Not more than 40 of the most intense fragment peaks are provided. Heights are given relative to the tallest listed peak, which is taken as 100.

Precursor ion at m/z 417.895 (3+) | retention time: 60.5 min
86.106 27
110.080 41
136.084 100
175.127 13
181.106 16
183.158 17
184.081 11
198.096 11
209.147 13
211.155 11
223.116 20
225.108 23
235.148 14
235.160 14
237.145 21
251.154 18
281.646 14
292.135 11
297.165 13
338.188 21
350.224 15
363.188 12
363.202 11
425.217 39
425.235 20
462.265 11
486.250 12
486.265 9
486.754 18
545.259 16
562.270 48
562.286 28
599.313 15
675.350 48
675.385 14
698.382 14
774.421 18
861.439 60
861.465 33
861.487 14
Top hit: VYQSVLHSYR [99%]
Modifications: none; Molecular formula: C57H86N16O16; Monoisotopic mass: 1250.6408 Da; Intensity explained: 33%; Bond coverage: 6 of 9; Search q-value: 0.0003; Measured neutral mass: 1250.663 Da
Fragment annotation: a2 (235.148), y4++ (281.646), y2 (338.188), a3 (363.202), y3 (425.217), y8-H2O++ (486.250), y8-NH3++ (486.754), y4-NH3 (545.259), y4 (562.270), y5 (675.350), y6 (774.421), y7 (861.465)

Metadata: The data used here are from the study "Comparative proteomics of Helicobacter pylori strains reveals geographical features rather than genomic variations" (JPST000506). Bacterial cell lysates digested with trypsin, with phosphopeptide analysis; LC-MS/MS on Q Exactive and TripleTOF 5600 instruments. The sample: organism: Helicobacter pylori. Enzymatic digestion was performed using trypsin.